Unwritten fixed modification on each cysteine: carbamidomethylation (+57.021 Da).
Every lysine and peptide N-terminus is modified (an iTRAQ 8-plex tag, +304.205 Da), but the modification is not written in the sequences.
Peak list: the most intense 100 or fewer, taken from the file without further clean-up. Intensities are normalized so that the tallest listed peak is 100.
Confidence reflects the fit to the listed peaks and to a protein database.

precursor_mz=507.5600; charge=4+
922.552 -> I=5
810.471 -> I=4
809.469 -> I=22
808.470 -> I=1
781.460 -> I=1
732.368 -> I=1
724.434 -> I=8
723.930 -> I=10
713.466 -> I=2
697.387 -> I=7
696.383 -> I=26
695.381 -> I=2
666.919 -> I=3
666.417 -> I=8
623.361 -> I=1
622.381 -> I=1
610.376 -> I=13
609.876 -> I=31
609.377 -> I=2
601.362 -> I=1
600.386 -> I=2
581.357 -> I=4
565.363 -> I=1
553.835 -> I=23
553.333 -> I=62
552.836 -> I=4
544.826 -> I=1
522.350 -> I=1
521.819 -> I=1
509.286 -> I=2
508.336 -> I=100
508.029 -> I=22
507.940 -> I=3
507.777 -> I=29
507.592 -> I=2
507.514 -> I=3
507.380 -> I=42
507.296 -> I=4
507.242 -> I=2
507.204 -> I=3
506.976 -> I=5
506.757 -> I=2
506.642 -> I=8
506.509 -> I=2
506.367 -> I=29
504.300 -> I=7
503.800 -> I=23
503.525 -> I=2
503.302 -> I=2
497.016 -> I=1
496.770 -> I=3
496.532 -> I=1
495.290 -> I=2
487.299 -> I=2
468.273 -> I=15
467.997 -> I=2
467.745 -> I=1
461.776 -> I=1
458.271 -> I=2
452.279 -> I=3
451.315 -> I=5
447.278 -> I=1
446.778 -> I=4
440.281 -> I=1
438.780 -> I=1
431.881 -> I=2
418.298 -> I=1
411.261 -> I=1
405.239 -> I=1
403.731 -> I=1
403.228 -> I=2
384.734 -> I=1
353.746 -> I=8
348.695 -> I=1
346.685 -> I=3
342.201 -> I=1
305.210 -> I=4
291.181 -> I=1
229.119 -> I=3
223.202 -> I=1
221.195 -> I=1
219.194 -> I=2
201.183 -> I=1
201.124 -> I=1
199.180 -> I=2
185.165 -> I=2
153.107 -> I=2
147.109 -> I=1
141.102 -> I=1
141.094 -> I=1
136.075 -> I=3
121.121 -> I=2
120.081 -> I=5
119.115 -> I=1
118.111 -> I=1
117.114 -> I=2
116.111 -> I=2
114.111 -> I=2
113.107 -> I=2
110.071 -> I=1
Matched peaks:
| m/z | ion |
|---|---|
| 451.32 | y1 +K |
| 353.75 | y3^2+ +VR |
| 411.26 | y4^2+ +D |
| 446.78 | y5^2+ +A |
| 503.80 | y6^2+ +N |
| 553.33 | y7^2+ +V |
| 609.88 | y8^2+ +I |
| 666.42 | y9^2+ +L |
| 723.93 | y10^2+ +D |
| 468.27 | b1 +Y |
| 581.36 | b2 +L |
| 696.38 | b3 +D |
| 809.47 | b4 +L |
| 922.55 | b5 +I |
| 495.29 | y6-17^2+ |
| 601.36 | y8-17^2+ |
| 440.28 | a1 |
| 503.30 | precursor-17^4+ |
| 201.12 | LD-28 internal |
| 229.12 | LD internal |
| 342.20 | LDL internal |
| 136.08 | imm Y |
| 305.21 | tag ion |
| 113.11 | tag reporter |
| 114.11 | tag reporter |
| 116.11 | tag reporter |
| 117.11 | tag reporter |
| 118.11 | tag reporter |
| 119.12 | tag reporter |
| 121.12 | tag reporter |
| 447.28 | y5^2+ 13C |
| 504.30 | y6^2+ 13C |
| 553.84 | y7^2+ 13C |
| 610.38 | y8^2+ 13C |
| 666.92 | y9^2+ 13C |
| 697.39 | b3 13C |
| 724.43 | y10^2+ 13C |
| 810.47 | b4 13C |
Best match: YLDLIVNADVRK (99%)
Theoretical neutral mass: 2026.2036 Da | Backbone bonds with an ion: 10 of 11 | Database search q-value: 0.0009 | From protein: Lysine--tRNA ligase (PHATRDRAFT_42289, B7GAE4) | Protein positions: 169-180 | Organism: Phaeodactylum tricornutum | Precursor neutral mass: 2026.211 Da | Order taken from the database: V10-R11

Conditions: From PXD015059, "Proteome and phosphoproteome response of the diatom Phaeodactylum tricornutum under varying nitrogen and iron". Organism(s): Phaeodactylum tricornutum. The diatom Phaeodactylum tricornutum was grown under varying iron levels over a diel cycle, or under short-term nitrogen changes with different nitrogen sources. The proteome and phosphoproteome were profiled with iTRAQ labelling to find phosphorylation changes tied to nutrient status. Sample conditions: material: cells. Protease for the digest: trypsin. The mass spectrometer was LTQ Orbitrap Velos.